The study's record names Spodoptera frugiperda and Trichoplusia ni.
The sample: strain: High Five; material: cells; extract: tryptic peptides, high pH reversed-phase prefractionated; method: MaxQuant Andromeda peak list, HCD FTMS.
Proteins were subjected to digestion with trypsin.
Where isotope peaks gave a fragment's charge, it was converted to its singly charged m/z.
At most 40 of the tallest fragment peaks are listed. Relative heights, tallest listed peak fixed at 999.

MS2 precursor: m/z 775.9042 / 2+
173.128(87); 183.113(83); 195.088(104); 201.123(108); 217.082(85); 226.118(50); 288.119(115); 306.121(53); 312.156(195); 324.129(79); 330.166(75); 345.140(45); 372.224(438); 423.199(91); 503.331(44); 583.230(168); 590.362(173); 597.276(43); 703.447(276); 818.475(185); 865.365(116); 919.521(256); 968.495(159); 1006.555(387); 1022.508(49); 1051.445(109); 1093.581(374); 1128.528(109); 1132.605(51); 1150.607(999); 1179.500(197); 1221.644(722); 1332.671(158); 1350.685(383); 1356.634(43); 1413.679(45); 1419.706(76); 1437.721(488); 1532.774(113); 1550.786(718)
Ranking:
- ISEAGSSTDLSSLRK [high]
Modified residues: none
Formula: C63H111N19O26
Theoretical neutral mass: 1549.7948 Da
Bonds covered: 11 of 14
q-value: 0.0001
From protein: Hsp90 co-chaperone Cdc37 (LOC113499391, A0A7E5W5A9)
Protein positions: 68-82
Assigned peaks: 503.331 is y4; 590.362 is y5 +S; 703.447 is y6 +L; 818.475 is y7 +D; 919.521 is y8 +T; 1006.555 is y9 +S; 1093.581 is y10 +S; 1150.607 is y11 +G; 1221.644 is y12 +A; 1350.685 is y13 +E; 1437.721 is y14 +S; 201.123 is b2 +IS; 330.166 is b3 +E; 1132.605 is y11-H2O; 1332.671 is y13-H2O; 1419.706 is y14-H2O; 183.113 is b2-H2O; 312.156 is b3-H2O; 173.128 is a2; 217.082 is int(SE); 288.119 is int(SEA); 345.140 is int(SEAG)